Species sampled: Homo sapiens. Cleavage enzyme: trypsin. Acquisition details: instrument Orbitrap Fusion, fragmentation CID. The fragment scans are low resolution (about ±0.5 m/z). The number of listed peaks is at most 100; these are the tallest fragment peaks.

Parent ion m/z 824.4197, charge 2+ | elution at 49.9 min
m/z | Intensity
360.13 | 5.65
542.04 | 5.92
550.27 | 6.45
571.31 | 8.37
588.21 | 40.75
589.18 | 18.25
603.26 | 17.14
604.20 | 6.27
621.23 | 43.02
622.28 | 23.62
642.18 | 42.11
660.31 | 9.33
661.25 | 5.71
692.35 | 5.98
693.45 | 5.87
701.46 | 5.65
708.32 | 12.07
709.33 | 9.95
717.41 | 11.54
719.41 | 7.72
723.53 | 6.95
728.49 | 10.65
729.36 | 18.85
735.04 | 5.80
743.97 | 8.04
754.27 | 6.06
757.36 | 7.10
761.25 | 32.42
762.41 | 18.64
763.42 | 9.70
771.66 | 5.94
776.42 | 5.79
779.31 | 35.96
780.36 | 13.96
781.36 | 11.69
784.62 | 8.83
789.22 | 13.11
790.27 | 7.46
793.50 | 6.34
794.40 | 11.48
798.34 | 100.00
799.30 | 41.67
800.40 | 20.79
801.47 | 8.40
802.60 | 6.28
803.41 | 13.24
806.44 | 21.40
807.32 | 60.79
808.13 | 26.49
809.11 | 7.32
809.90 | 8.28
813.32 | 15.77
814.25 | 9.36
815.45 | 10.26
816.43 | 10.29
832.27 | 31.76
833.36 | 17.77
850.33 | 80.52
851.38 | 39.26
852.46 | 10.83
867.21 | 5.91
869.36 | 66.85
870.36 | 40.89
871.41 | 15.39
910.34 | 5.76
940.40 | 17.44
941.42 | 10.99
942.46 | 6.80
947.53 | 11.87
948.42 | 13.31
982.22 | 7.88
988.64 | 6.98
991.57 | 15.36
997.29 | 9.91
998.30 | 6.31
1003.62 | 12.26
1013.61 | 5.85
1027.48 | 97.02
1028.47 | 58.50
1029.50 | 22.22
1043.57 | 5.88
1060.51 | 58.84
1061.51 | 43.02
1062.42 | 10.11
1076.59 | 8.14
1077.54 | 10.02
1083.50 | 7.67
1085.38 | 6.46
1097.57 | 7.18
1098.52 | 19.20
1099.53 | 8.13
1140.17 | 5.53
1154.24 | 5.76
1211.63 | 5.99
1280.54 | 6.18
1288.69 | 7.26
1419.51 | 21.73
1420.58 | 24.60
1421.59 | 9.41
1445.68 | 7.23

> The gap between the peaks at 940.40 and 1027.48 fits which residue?
They sit 87.08 apart, and that matches serine (S) (residue mass 87.03).

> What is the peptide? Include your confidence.
SYWLASAAPLPMMPL (99%)

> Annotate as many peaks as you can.
y3 360.13, y5 588.21, y7 798.34, y8 869.36, y9 940.40, y10 1027.48, y11 1098.52, y12 1211.63, b4 550.27, b5 621.23, b6 708.32, b7 779.31, b8 850.33, b9 947.53, b10 1060.51, b12 1288.69, b13 1419.51, b5-H2O 603.26, b7-H2O 761.25, b8-H2O 832.27, p-H2O++ 815.45, y5 13C 589.18, b7-H2O 13C 762.41, b7 13C 780.36, y7 13C 799.30, b8-H2O 13C 833.36, b8 13C 851.38, y8 13C 870.36, y9 13C 941.42, y10 13C 1028.47, b10 13C 1061.51, y11 13C 1099.53